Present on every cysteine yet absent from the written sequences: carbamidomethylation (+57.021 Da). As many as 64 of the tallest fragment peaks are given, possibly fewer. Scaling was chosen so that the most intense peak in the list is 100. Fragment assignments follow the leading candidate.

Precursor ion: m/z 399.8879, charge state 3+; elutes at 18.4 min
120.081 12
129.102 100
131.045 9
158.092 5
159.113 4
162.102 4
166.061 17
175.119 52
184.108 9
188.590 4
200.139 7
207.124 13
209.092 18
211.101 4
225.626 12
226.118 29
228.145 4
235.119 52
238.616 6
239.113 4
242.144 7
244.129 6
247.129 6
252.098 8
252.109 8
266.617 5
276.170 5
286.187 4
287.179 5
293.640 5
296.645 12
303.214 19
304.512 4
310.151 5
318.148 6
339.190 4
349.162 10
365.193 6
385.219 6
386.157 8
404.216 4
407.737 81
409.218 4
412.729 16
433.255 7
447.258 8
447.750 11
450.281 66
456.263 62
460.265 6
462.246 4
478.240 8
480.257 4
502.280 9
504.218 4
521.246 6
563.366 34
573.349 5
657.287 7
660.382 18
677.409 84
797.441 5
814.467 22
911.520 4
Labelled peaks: 175.119 [y1 +R] | 303.214 [y2 +K] | 450.281 [y3 +F] | 563.366 [y4 +I] | 677.409 [y5 +N] | 814.467 [y6 +H] | 407.737 [y6++] | 911.520 [y7 +P] | 456.263 [y7++] | 304.512 [y7+++] | 521.246 [b4] | 318.148 [b5++ +N] | 158.092 [y1-NH3] | 286.187 [y2-NH3] | 433.255 [y3-NH3] | 660.382 [y5-NH3] | 797.441 [y6-NH3] | 447.750 [y7-NH3++] | 504.218 [b4-NH3] | 131.045 [a1] | 207.124 [int(PH-CO)] | 235.119 [int(PH)] | 252.109 [int(HN)] | 276.170 [int(FK)] | 349.162 [int(PHN)] | 365.193 [int(HNI)] | 462.246 [int(PHNI)] | 120.081 [F immonium]
Peptide call: [+43.0058]-DKPHNIFKR, confident
Formula: C53H84N18O14 | Theoretical neutral mass: 1196.6414 Da | Mass error: +0.4 ppm | Share of listed intensity explained: 62% | Backbone bonds with an ion: 7 of 8 | Precursor neutral mass: 1196.642 Da

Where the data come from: The biological source of the sample is Homo sapiens. Experimental condition: clinical group: histologically normal; time: fetal; material: testis; extract: basic reversed-phase peptide fractionation; method: basic reversed-phase fractionation, LTQ Orbitrap Elite; fraction: 19. Digestion enzyme: trypsin. Which fragmentation method? HCD.